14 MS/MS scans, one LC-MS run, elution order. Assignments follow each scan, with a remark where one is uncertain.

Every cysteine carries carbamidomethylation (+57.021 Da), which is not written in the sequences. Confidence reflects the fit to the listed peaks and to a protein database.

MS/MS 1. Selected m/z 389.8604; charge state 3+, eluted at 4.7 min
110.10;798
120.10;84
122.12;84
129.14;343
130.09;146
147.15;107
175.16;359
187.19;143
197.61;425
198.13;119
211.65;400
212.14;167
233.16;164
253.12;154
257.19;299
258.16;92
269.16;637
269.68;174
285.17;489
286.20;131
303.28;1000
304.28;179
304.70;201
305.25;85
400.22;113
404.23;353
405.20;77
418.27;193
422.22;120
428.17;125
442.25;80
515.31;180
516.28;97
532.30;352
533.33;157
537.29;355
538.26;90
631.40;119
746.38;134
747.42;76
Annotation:
110.10 immonium H
120.10 immonium F
175.16 y1
211.65 b3++
257.19 a2
269.16 b4++
285.17 b2
303.28 y2
400.22 y3-H2O
404.23 b3-H2O
405.20 b3-H2O M+1
418.27 y3
422.22 b3
442.25 y7++
515.31 y4-NH3
532.30 y4
533.33 y4 M+1
537.29 b4
538.26 b4 M+1
631.40 y5
746.38 y6
747.42 y6 M+1
Best hit: HFHDVNDKR
Reliability: 0.99
Not ruled out: none
Molecular formula: C50H74N18O15
Matched intensity: 69%
Bond coverage: 7 of 8

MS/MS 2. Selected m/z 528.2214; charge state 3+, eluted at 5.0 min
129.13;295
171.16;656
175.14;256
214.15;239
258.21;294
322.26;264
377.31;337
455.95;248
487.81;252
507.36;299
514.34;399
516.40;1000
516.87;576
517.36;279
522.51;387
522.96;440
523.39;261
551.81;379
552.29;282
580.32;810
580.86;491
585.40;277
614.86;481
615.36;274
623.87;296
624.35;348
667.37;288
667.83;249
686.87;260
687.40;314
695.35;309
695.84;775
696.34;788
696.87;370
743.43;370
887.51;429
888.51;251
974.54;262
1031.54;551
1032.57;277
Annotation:
175.14 y1
322.26 y2
455.95 y11+++
522.51 prec-H2O+++
580.32 y4
614.86 y10++
695.35 y5
Best hit: CGHGPQNHDEEFR
Reliability: 0.90
Not ruled out: none
Molecular formula: C64H91N23O23S
Matched intensity: 18%
Bond coverage: 6 of 12

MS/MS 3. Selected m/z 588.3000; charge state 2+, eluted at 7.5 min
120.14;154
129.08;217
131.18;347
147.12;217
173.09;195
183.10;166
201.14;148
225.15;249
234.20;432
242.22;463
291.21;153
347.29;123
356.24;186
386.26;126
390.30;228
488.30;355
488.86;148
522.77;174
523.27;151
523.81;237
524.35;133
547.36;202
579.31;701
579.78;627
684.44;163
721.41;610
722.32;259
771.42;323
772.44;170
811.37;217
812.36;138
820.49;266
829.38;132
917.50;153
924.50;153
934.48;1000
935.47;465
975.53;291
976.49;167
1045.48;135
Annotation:
129.08 y1-H2O
147.12 y1
225.15 b2-NH3
234.20 y2
242.22 b2
291.21 y3
356.24 b3
390.30 y4
488.30 y5-NH3
522.77 y10-H2O++
579.31 prec-H2O++
721.41 y7
722.32 y7 M+1
820.49 y8
917.50 y9-NH3
924.50 b9-H2O
934.48 y9
935.47 y9 M+1
1045.48 y10-NH3
Best hit: LQNVSEDVGSK
Reliability: 0.99
Not ruled out: none
Molecular formula: C48H82N14O20
Matched intensity: 60%
Bond coverage: 7 of 10

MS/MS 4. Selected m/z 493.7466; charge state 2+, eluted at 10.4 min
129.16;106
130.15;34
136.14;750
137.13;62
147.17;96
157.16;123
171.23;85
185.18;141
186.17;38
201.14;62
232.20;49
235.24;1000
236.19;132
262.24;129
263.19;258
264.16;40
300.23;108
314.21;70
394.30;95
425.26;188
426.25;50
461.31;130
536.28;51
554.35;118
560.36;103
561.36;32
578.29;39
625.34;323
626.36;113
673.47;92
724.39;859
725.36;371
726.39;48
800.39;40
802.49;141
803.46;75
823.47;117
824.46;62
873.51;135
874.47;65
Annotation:
129.16 y1-H2O
147.17 y1
235.24 a2
262.24 y2
263.19 b2
425.26 y3
426.25 y3 M+1
536.28 y4-H2O
554.35 y4
625.34 y5
626.36 y5 M+1
724.39 y6
823.47 y7
824.46 y7 M+1
Best hit: YVVAEYDK
Reliability: 0.99
Not ruled out: none
Molecular formula: C46H67N9O15
Matched intensity: 53%
Bond coverage: 7 of 7

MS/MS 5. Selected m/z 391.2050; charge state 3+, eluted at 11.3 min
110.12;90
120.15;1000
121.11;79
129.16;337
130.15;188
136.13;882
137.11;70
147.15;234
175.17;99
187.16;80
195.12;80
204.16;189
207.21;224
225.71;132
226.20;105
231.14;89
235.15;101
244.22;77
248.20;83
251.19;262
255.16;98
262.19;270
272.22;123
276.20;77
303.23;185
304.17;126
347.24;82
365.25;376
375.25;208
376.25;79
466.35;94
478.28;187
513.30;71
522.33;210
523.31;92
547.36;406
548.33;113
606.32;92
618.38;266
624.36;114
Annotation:
120.15 immonium F
129.16 y1-H2O
147.15 y1
187.16 b2-H2O
231.14 y2-NH3
248.20 y2
347.24 y3
Best hit: FGTDKEFVTK
Reliability: 0.90
Not ruled out: none
Molecular formula: C54H82N12O17
Matched intensity: 25%
Bond coverage: 3 of 9

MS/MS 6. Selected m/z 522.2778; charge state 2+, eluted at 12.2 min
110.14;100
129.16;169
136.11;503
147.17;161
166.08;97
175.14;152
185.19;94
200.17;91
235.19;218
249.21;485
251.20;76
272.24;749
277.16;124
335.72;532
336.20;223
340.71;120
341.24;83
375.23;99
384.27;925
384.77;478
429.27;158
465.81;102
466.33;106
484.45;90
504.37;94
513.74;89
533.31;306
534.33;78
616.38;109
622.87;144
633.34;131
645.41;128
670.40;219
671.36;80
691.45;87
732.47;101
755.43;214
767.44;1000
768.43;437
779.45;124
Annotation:
110.14 immonium H
136.11 immonium Y
175.14 y1
249.21 a2
277.16 b2
335.72 y5++
384.27 y6++
465.81 y7++
533.31 y4
534.33 y4 M+1
670.40 y5
671.36 y5 M+1
767.44 y6
768.43 y6 M+1
Best hit: IYPHNMLR
Reliability: 0.99
Not ruled out: none
Molecular formula: C47H74N14O11S
Matched intensity: 54%
Bond coverage: 5 of 7

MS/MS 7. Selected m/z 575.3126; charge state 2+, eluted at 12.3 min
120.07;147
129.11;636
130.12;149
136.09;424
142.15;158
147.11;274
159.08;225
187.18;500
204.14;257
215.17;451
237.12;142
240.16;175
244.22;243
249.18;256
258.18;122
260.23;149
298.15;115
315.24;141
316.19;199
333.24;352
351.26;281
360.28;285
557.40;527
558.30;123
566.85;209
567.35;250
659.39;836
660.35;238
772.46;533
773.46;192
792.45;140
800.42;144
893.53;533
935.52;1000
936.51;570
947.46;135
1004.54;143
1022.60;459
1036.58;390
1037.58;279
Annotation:
129.11 y1-H2O
136.09 immonium Y
147.11 y1
187.18 a2
215.17 b2
244.22 y2
298.15 y3-NH3
315.24 y3
360.28 b3-H2O
659.39 y6
660.35 y6 M+1
772.46 y7
773.46 y7 M+1
935.52 y8
936.51 y8 M+1
1036.58 y9
1037.58 y9 M+1
Best hit: ITYISQEAPK
Reliability: 0.99
Not ruled out: none
Molecular formula: C52H84N12O17
Matched intensity: 57%
Bond coverage: 7 of 9

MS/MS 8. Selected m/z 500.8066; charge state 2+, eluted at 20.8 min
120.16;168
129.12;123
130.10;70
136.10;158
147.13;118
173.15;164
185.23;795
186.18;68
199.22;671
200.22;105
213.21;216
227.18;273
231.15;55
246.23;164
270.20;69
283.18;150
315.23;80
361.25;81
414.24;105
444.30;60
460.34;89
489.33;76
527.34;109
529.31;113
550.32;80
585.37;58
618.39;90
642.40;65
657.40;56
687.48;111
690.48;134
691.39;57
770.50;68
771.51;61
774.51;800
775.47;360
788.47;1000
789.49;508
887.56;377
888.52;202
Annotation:
129.12 y1-H2O
147.13 y1
199.22 a2
227.18 b2
246.23 y2
361.25 y3
444.30 y9++
460.34 y4
687.48 y7
774.51 y8
775.47 y8 M+1
887.56 y9
888.52 y9 M+1
Best hit: ILSGGIVDVK
Reliability: 0.99
Not ruled out: none
Molecular formula: C45H81N11O14
Matched intensity: 42%
Bond coverage: 7 of 9

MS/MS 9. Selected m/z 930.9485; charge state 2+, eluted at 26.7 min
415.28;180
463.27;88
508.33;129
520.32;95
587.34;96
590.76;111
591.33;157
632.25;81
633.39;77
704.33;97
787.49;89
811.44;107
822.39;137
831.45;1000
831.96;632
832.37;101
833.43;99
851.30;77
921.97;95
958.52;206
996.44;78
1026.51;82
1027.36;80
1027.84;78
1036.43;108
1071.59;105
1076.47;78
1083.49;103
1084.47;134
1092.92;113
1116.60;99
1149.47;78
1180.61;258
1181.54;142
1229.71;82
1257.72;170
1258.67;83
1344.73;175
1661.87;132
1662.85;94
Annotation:
415.28 y4
587.34 y6
632.25 b5
811.44 y8-H2O
921.97 prec-H2O++
1116.60 y11
1229.71 y12
Best hit: TFDHMIESAEITAPNGK
Reliability: 0.90
Not ruled out: none
Molecular formula: C80H125N21O28S
Matched intensity: 12%
Bond coverage: 4 of 16

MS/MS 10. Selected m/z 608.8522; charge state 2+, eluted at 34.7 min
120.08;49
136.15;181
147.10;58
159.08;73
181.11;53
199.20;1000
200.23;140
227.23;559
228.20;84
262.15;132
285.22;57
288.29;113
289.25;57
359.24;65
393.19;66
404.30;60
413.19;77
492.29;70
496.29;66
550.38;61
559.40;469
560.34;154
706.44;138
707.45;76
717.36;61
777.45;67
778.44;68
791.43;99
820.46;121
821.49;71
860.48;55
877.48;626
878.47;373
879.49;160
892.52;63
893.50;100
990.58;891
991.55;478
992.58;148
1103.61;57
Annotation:
120.08 immonium F
147.10 y1
199.20 a2
227.23 b2
262.15 y2
559.40 y5
560.34 y5 M+1
706.44 y6
707.45 y6 M+1
820.46 y7
821.49 y7 M+1
860.48 y8-NH3
877.48 y8
878.47 y8 M+1
990.58 y9
991.55 y9 M+1
1103.61 y10
Best hit: LIIGNFPSIDK
Reliability: 0.99
Not ruled out: none
Molecular formula: C57H93N13O16
Matched intensity: 73%
Bond coverage: 8 of 10

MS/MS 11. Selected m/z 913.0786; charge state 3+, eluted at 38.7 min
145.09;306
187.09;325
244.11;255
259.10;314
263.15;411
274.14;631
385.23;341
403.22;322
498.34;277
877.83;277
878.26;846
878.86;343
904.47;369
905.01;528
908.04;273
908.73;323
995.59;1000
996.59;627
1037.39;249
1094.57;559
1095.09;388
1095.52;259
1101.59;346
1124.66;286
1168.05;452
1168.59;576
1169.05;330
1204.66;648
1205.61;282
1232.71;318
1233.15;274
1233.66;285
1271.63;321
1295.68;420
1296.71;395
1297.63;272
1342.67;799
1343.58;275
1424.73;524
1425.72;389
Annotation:
145.09 b2
274.14 b3
403.22 b4
498.34 y8++
908.04 y15++
995.59 y8
996.59 y8 M+1
1037.39 b9
1094.57 y18++
1124.66 y9
1168.05 y19++
1232.71 y20++
1295.68 y11
1296.71 y11 M+1
1424.73 y12
1425.72 y12 M+1
Best hit: SGEEFDEENYIEGNEPFFTDIKK
Reliability: 0.90
Not ruled out: none
Molecular formula: C122H173N27O45
Matched intensity: 43%
Bond coverage: 10 of 22

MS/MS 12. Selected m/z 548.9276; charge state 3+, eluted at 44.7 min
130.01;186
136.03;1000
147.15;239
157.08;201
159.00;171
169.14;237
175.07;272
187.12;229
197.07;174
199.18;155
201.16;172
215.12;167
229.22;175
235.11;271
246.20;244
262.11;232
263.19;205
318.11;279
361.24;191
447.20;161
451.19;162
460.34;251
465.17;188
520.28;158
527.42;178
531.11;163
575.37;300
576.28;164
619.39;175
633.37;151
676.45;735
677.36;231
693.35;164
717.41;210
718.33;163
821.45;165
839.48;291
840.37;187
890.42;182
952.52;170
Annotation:
136.03 immonium Y
147.15 y1
175.07 a2
262.11 y2
318.11 b3
361.24 y3
447.20 b4-H2O
460.34 y4
465.17 b4
575.37 y5
676.45 y6
677.36 y6 M+1
693.35 b6
821.45 y7-H2O
839.48 y7
840.37 y7 M+1
952.52 y8
Best hit: SDDFVELYTDVVDK
Reliability: 0.99
Not ruled out: none
Molecular formula: C73H109N15O28
Matched intensity: 54%
Bond coverage: 10 of 13

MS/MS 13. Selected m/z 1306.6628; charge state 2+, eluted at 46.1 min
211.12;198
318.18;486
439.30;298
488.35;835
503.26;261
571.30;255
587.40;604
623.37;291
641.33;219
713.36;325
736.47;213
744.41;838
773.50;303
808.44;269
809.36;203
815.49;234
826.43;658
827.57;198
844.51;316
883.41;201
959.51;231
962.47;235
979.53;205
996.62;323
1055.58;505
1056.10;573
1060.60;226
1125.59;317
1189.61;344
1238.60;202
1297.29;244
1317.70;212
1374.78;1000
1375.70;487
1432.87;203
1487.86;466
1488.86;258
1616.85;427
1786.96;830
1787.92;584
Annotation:
318.18 y3 or b3
488.35 y5
503.26 b5
587.40 y6
713.36 b7
744.41 y15++
773.50 y8
808.44 b8-H2O
826.43 b8
827.57 b8 M+1
844.51 y9
883.41 b9
959.51 y10
979.53 b10-NH3
996.62 b10
1055.58 y21++
1060.60 y11
1125.59 b11
1189.61 y12
1238.60 b12
1317.70 y13
1374.78 y14
1375.70 y14 M+1
1487.86 y15
1488.86 y15 M+1
1616.85 y16
1786.96 y18
1787.92 y18 M+1
Best hit: DSDANPLLGLELGQETDASVVGLNGK
Reliability: 0.99
Not ruled out: none
Molecular formula: C110H182N30O43
Matched intensity: 79%
Bond coverage: 15 of 25

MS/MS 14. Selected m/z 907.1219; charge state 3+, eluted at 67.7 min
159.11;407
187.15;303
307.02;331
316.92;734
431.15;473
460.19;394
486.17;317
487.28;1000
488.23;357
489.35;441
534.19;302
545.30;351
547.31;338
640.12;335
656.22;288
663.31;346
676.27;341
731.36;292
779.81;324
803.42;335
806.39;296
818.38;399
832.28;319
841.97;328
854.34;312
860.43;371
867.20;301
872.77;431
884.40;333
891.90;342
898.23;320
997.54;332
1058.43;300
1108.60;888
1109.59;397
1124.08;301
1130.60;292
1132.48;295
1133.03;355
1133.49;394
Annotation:
460.19 y4
731.36 b13++
803.42 b7
1130.60 b20++
1133.03 y20++
Best hit: KVDIPSYTVTVEEENSIHFAPESK
Reliability: 0.60
Not ruled out: other 0.40

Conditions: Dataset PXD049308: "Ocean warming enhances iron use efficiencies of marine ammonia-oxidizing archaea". The sample is from Nitrosopumilus maritimus SCM1. The sample: strain: SCM1; material: whole cells; medium: trace metal clean medium with 1 mM ammonia. Digested with trypsin. Spectrometer: Orbitrap Fusion. Fragments were measured at unit resolution, so match them within 0.5 m/z.